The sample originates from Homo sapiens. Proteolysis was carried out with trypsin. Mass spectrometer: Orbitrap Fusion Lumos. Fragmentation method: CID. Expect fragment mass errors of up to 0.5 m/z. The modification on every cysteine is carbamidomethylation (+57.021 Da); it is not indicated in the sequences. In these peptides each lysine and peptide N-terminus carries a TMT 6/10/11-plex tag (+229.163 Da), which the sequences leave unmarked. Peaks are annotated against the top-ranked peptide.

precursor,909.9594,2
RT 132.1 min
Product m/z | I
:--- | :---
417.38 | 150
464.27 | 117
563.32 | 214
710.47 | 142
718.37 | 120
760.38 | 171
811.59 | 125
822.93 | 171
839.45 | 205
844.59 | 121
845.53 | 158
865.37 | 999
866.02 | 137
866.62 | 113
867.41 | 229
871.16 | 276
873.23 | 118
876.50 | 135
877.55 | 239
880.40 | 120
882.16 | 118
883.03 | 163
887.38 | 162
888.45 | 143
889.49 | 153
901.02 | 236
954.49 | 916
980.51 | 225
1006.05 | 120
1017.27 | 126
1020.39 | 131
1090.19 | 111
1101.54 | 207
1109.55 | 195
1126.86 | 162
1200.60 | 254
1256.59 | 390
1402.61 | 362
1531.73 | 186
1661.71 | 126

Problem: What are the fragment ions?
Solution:
y(3): 417.38
y(6): 718.37
y(7): 865.37
y(8): 980.51
y(9): 1109.55
y(10): 1256.59
b(2): 464.27
b(3): 563.32
b(4): 710.47
b(5): 839.45
b(6): 954.49
b(7): 1101.54
b(8): 1200.60
b(10): 1402.61
b(11): 1531.73
precursor-18^2: 901.02

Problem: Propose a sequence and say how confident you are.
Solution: SFVFEDFVSDELR
Chance of being right: 0.99
Other possibilities: n/a

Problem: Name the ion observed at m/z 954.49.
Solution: m/z 954.49 corresponds to b(6), i.e. the first 6 residues (SFVFED), charge 1+.